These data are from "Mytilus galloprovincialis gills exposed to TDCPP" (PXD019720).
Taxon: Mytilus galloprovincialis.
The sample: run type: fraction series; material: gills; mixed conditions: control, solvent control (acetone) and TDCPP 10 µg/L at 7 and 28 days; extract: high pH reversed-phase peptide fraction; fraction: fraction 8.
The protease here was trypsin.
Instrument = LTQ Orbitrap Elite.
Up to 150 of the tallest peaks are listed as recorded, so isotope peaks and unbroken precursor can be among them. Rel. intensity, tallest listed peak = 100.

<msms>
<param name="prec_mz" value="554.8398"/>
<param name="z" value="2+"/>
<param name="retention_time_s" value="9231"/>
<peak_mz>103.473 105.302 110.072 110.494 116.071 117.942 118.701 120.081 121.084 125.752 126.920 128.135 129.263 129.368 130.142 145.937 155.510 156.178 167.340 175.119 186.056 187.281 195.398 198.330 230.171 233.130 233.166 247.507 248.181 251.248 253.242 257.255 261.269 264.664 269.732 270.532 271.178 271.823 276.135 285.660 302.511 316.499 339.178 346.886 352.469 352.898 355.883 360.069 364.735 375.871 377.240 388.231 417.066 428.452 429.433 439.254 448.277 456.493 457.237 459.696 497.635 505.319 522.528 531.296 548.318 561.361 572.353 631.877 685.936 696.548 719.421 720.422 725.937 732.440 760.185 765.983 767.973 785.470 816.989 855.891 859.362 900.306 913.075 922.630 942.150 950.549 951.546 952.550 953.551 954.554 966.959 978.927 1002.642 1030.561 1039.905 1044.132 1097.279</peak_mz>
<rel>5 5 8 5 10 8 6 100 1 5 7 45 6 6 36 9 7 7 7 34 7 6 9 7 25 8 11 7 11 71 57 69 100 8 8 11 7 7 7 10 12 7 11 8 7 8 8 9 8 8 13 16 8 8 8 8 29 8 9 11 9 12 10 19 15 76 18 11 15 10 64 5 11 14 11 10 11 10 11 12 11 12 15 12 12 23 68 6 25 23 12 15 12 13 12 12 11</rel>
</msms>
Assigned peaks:
175.12  y1
548.32  y4
732.44  y6
377.24  b1
448.28  b2
561.36  b3
271.18  y2-17
531.30  y4-17
120.08  F immonium
230.17  tag ion
128.14  reporter ion
130.14  reporter ion
121.08  F immonium M+1
Suggested sequence: [TMT6plex]-FALPYLR - tentative
Neutral mass: 1107.665 Da